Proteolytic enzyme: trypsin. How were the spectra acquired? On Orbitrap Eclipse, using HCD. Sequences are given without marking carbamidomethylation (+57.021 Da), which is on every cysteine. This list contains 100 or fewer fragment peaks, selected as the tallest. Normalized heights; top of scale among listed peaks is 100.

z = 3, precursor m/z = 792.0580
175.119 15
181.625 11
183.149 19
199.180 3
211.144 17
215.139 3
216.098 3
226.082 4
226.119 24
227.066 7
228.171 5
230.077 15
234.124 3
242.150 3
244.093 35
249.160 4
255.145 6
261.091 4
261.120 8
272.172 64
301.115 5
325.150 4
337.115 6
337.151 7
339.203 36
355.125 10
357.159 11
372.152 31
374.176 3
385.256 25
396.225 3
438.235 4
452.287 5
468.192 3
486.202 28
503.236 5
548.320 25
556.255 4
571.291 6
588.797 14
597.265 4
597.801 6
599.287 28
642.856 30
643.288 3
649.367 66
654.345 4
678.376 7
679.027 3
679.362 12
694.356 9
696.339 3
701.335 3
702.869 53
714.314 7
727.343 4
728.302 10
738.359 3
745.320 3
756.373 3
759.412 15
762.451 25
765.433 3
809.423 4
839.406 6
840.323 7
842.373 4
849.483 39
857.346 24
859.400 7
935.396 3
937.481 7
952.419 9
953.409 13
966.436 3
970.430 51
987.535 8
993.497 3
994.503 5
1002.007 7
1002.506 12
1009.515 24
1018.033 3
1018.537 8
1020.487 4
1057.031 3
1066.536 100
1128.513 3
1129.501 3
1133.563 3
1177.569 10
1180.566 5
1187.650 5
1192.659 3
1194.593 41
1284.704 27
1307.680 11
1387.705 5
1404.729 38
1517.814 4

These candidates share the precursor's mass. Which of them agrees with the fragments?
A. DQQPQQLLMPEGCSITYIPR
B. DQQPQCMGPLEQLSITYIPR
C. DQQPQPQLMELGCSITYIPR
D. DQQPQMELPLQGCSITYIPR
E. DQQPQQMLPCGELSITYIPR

D, DQQPQMELPLQGCSITYIPR.

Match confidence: high
Identified fragments: 175.119 (y1), 272.172 (y2), 385.256 (y3), 548.320 (y4), 649.367 (y5), 762.451 (y6), 849.483 (y7), 1009.515 (y8), 1066.536 (y9), 1194.593 (y10), 597.801 (y10^2), 1307.680 (y11), 654.345 (y11^2), 1404.729 (y12), 702.869 (y12^2), 1517.814 (y13), 759.412 (y13^2), 1002.007 (y17^2), 244.093 (b2), 372.152 (b3), 597.265 (b5), 728.302 (b6), 857.346 (b7), 970.430 (b8), 1180.566 (b10), 255.145 (y2-17), 1177.569 (y10-17), 588.797 (y10-18^2), 1387.705 (y12-17), 694.356 (y12-17^2), 993.497 (y17-17^2), 1057.031 (y18-18^2), 226.082 (b2-18), 227.066 (b2-17), 355.125 (b3-17), 840.323 (b7-17), 952.419 (b8-18), 953.409 (b8-17), 216.098 (a2), 183.149 (LP-28 internal), 211.144 (LP internal), 215.139 (IT internal), 226.119 (QP internal), 242.150 (LQ internal), 261.091 (ME internal), 339.203 (PLQ internal), 357.159 (PQM internal), 374.176 (MEL internal), 396.225 (PLQG internal), 452.287 (LPLQ internal), 486.202 (PQME internal), 556.255 (PLQGC internal), 599.287 (PQMEL internal), 643.288 (PLQGCS internal), 696.339 (PQMELP internal), 1002.506 (y17^2 iso1)
Likely co-fragmented peptide: DNAPSLNIEELIEK, 2+, precursor 792.91. Ions: 230.077 (b2), 301.115 (b3), 987.535 (y8), 1187.650 (y10), 1284.704 (y11)